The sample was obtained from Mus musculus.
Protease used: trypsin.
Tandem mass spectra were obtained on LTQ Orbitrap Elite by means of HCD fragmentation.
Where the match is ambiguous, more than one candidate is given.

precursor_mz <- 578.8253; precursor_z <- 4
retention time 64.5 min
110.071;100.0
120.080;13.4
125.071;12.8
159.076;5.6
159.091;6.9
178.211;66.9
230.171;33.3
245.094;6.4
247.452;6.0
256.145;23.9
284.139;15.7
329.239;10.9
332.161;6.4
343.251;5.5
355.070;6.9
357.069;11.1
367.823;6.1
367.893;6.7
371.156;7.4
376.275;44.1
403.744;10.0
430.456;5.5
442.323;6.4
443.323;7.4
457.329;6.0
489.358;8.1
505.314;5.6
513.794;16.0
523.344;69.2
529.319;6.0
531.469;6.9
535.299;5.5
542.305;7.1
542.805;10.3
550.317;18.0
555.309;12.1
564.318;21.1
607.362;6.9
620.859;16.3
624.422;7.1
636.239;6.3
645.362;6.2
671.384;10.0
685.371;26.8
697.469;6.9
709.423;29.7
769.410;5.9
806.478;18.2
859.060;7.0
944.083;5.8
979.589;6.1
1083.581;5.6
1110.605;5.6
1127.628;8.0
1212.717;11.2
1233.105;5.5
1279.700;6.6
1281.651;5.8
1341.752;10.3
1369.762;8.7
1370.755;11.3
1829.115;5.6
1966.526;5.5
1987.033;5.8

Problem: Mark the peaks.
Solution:
y1 +K[TMT6plex]	376.28
y2 +F	523.34
y3 +W	709.42
y4 +P	806.48
y4(2+)	403.74
b1 +[TMT6plex]-L	343.25
b4 +RPT	697.47
b7(2+) +AEE	513.79
b8 +T	1127.63
b8(2+)	564.32
b9(2+) +L	620.86
b10 +E	1369.76
b10(2+)	685.37
b12(3+) +HP	535.30
b8-NH3	1110.61
b8-H2O(2+)	555.31
a10	1341.75
PW-CO internal	256.15
PW internal	284.14
Imm-H	110.07
Imm-F	120.08
Imm-W	159.09
cleaved tag	230.17
b10 13C	1370.76

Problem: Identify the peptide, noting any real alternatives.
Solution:
- [TMT6plex]-LRPTAEETLEHPWFK[TMT6plex] [0.99]